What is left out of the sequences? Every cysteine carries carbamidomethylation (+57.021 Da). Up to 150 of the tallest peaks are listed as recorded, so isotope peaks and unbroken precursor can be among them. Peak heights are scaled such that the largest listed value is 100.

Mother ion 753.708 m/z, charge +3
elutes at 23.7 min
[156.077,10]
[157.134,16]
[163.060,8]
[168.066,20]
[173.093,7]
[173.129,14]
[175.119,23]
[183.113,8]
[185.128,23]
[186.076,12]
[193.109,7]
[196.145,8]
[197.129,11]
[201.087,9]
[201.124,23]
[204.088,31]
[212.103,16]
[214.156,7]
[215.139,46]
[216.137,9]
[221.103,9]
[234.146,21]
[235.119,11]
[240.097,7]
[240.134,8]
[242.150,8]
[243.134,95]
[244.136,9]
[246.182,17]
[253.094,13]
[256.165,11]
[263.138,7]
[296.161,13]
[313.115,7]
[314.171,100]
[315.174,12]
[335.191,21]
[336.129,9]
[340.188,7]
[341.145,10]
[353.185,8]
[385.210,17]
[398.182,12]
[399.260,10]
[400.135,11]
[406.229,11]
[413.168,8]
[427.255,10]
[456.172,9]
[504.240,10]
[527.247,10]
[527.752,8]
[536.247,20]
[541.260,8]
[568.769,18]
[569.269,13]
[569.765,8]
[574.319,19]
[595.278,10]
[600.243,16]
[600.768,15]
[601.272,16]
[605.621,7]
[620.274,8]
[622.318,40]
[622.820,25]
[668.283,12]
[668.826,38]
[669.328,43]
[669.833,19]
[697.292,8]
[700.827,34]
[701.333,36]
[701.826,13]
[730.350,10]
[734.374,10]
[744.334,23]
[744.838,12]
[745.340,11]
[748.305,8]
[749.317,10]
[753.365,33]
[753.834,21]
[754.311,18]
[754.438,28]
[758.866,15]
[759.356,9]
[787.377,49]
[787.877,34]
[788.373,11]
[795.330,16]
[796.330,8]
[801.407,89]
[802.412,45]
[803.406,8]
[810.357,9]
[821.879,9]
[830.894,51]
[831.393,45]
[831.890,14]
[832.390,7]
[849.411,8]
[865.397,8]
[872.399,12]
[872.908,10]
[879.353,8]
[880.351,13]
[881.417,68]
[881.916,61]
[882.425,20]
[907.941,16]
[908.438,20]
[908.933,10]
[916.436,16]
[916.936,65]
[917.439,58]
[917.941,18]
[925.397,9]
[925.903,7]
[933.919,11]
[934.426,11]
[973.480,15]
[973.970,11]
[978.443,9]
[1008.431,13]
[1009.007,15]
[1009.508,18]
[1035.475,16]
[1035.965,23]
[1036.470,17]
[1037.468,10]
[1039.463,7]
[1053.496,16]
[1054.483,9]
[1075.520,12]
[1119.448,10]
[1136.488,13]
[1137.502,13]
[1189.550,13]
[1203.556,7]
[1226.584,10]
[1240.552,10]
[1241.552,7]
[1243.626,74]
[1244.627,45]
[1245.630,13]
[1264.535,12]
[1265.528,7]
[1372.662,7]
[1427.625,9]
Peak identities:
y2	234.15
y3	335.19
y4	406.23
y6	574.32
y12	1243.63
y12++	622.32
y13	1372.66
y14++	730.35
y15++	758.87
y16++	787.38
y17++	830.89
y18++	881.42
y19++	916.94
y20++	973.48
b2	243.13
b3	314.17
b4	427.26
y2-H2O	216.14
y17-H2O++	821.88
b3-H2O	296.16
a2	215.14
a4	399.26
int. AL-CO	157.13
int. AT	173.09
int. AL	185.13
int. EA	201.09
int. PAA	240.13
int. ALA	256.17
int. EALA	385.21
b2 isotope	244.14
b3 isotope	315.17
y12++ isotope	622.82
y16++ isotope	787.88
y16++ 2nd isotope	788.37
y17++ isotope	831.39
y17++ 2nd isotope	831.89
y17++ 3rd isotope	832.39
y18++ isotope	881.92
y18++ 2nd isotope	882.43
y19++ isotope	917.44
y19++ 2nd isotope	917.94
y12 isotope	1244.63
y12 2nd isotope	1245.63
Candidate: LEALATSGGSEPASEREPAATSK
Probability: 99%
Explained intensity: 44% | Bond coverage: 14 of 22 | Organism: Trichuris suis | Measured neutral mass: 2258.102 Da | Order not shown by the fragments: L1-E2, P12-E17, P18-A19, S22-K23

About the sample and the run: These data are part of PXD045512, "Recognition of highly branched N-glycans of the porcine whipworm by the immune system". Sample organism: Trichuris suis. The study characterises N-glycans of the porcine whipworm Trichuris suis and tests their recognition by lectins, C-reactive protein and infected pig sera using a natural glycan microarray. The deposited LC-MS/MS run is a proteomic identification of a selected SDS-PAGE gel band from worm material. Digestion: trypsin. MS instrument: Q Exactive.